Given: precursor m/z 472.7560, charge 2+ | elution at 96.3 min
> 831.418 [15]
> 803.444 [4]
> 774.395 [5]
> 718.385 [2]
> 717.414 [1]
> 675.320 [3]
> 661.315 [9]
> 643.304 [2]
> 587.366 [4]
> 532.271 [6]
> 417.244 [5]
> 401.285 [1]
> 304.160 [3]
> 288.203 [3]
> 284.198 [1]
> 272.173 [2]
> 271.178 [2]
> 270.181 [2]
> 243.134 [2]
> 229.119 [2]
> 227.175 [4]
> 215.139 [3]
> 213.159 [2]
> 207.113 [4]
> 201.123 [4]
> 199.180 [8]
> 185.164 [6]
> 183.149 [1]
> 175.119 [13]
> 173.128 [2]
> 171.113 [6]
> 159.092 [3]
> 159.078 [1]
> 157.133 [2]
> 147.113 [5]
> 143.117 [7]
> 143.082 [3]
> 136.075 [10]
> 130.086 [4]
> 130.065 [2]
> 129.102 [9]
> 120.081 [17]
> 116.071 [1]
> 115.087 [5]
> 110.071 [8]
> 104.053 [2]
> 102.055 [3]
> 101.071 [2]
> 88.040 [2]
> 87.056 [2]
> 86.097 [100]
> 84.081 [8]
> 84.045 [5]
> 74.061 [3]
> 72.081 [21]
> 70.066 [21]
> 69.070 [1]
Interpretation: LGLEDLER
Confidence: 99%
Other candidates: nothing close
PTMs: none
Elemental formula: C40H69N11O15
Matched intensity: 51%
Cleavages seen: 7 of 7
Source protein: Phosphatidylinositide phosphatase SAC2 (Inpp5f, Q8CDA1)
Order not shown by the fragments: none
Fragment ions:
86.097: immonium L/I
831.418: y7
175.119: y1
661.315: y5
143.117: a2
532.271: y4
171.113: b2
774.395: y6
84.045: immonium E-H2O
417.244: y3
201.123: DL-CO internal
102.055: immonium E
215.139: LE-CO internal
304.160: y2
88.040: immonium D
229.119: DL internal
643.304: y5-H2O
243.134: LE internal
284.198: b3

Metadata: Organism of origin: Mus musculus. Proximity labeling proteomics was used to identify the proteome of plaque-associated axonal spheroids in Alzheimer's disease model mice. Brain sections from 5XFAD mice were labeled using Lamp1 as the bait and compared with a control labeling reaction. Sample conditions: treatment: proximity labeling with Lamp1 bait. The peptides result from digestion with trypsin. Spectra from Q Exactive, fragmentation method HCD.